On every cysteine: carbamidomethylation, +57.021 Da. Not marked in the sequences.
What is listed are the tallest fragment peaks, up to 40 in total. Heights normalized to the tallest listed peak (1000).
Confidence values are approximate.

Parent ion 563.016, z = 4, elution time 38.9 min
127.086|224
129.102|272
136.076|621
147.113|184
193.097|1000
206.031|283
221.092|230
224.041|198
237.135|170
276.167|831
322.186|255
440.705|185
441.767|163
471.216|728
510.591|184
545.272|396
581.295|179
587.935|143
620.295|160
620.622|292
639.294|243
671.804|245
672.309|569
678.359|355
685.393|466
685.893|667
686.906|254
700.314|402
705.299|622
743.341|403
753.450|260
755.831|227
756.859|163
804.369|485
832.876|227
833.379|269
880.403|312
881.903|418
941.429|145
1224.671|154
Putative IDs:
#1 GYLGPPHQGPPMHHASGHDTR - 99%
Calculated mass: 2248.0345 Da; Cleavages seen: 11 of 20; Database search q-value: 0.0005; Taxon: Homo sapiens; Observed mass: 2248.035 Da; Order not fixed by the main ion series: G1-Y2, G4-P5, P6-Q8, P10-H13, G17-H18, T20-R21
Annotation:
immonium Y 136.076
a2 193.097
b2 221.092
y2 276.167
y8++ 440.705
y16+++ 587.935
b18+++ 620.295
y18+++ 639.294
y12++ 671.804
y6 672.309
y13++ 700.314
y7 743.341
y14-NH3++ 755.831
b16++ 832.876
b8-NH3 833.379
y8 880.403

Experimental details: Sample source (organism): Homo sapiens. The study asks how the antiviral protein viperin affects cholesterol biosynthesis and which proteins it binds. FLAG-tagged viperin or empty vector was expressed in HEK293T cells, and anti-FLAG immunoprecipitates were analysed by label-free proteomics in triplicate to define the viperin interactome. Recorded for this sample: strain: HEK293T; material: cells; genotype: 3x-FLAG empty vector; treatment: anti-FLAG pull-down; extract: anti-FLAG immunoprecipitation. The peptides result from digestion with trypsin. The instrument in this experiment was Orbitrap Fusion; ions were fragmented by HCD.